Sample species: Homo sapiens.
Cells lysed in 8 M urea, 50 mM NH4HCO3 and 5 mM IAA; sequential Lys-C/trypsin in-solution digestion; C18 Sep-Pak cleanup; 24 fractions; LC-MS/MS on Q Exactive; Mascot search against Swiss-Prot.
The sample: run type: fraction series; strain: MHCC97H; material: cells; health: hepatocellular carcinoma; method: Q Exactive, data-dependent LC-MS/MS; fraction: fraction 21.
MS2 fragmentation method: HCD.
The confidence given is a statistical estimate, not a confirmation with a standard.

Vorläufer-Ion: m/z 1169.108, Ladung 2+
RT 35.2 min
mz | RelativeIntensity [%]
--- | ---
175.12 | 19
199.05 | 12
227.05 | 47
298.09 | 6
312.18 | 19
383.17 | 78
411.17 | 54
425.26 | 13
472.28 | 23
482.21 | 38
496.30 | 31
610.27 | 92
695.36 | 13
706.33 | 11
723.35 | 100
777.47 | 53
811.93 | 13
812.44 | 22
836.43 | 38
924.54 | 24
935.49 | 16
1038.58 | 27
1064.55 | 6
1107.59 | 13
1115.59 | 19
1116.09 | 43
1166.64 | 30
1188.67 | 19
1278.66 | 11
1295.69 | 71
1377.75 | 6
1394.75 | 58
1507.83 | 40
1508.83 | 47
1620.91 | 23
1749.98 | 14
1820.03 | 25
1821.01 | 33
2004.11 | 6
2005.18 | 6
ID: (ac)-C(cam)MALAQLLVEQNFPAIAIHR
Assignment confidence: high
Modified residues: acetylation on the N-terminus and carbamidomethylation on C1
Elemental formula: C104H169N29O28S2
Theoretical neutral mass: 2336.2133 Da
Bonds covered: 14 of 19
Organism: Homo sapiens
Identified fragments: y1 at 175.12 | y2 at 312.18 | y3 at 425.26 | y4 at 496.30 | y7 at 777.47 | y8 at 924.54 | y9 at 1038.58 | y10 at 1166.64 | y11 at 1295.69 | y12 at 1394.75 | y13 at 1507.83 | y14 at 1620.91 | y16 at 1820.03 | y18 at 2004.11 | y11-NH3 at 1278.66 | y13 isotope at 1508.83